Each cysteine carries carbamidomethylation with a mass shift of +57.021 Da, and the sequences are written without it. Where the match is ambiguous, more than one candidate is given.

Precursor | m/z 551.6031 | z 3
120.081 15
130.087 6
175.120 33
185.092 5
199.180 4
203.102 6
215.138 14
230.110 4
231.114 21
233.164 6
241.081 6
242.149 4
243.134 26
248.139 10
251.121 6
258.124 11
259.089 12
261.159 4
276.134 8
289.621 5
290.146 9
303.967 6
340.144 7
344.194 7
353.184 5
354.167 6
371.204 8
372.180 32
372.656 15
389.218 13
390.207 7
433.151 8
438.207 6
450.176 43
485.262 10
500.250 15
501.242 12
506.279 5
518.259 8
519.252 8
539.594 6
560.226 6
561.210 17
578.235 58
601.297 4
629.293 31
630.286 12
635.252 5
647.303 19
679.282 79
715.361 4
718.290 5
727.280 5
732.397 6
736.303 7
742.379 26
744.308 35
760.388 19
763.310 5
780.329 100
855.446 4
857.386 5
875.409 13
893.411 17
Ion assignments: 175.120 (y1), 290.146 (y2), 450.176 (y3), 578.235 (y4), 289.621 (y4++), 679.282 (y5), 340.144 (y5++), 780.329 (y6), 893.411 (y7), 276.134 (b2), 389.218 (b3), 518.259 (b4), 647.303 (b5), 760.388 (b6), 433.151 (y3-NH3), 560.226 (y4-H2O), 561.210 (y4-NH3), 763.310 (y6-NH3), 875.409 (y7-H2O), 438.207 (y7-H2O++), 258.124 (b2-H2O), 371.204 (b3-H2O), 500.250 (b4-H2O), 629.293 (b5-H2O), 742.379 (b6-H2O), 248.139 (a2), 732.397 (a6), 185.092 (internal TT-H2O), 203.102 (internal TT), 215.138 (internal LT), 233.164 (internal FL-CO), 243.134 (internal LE), 261.159 (internal FL), 485.262 (internal LEEL), 120.081 (immonium F)
First choice: QFLEELLTTQCDR
How sure: very strong, 99%
Modified residues: only the fixed ones
Elemental formula: C70H113N19O25S
Theoretical neutral mass: 1651.7876 Da
Precursor mass error: -0.1 ppm
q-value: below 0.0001
Measured neutral mass: 1651.787 Da
Order not shown by the fragments: Q1-F2

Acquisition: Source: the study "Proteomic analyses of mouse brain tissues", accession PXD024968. The sample derives from Mus musculus. Enzyme: trypsin. The mass spectrometer used was Q Exactive HF, with HCD as the fragmentation method.